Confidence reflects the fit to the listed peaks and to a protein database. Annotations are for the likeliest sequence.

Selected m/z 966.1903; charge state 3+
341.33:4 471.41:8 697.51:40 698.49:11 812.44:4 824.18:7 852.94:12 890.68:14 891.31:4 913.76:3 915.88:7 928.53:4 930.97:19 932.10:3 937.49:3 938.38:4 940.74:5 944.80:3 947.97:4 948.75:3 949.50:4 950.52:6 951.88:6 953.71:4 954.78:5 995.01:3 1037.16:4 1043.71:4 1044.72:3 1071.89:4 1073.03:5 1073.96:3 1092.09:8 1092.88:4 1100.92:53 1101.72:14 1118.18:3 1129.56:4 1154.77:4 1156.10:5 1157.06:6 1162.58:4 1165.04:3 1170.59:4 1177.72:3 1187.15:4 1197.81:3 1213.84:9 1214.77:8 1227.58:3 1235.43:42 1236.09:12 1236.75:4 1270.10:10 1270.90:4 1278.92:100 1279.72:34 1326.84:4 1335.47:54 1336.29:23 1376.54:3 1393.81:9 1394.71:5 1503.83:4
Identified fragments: no assignments
Likeliest peptide: unknown
Neutral mass: 2895.549 Da

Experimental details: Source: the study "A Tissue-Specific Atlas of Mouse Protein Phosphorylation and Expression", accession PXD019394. The sample was taken from Mus musculus. Sample details: run type: fraction series; material: brain; extract: whole proteome, in-gel tryptic digest; fraction: 2. The proteins were cleaved with trypsin. Acquired on LTQ Orbitrap with CID. Low-resolution MS/MS; allow 0.5 m/z on fragment masses.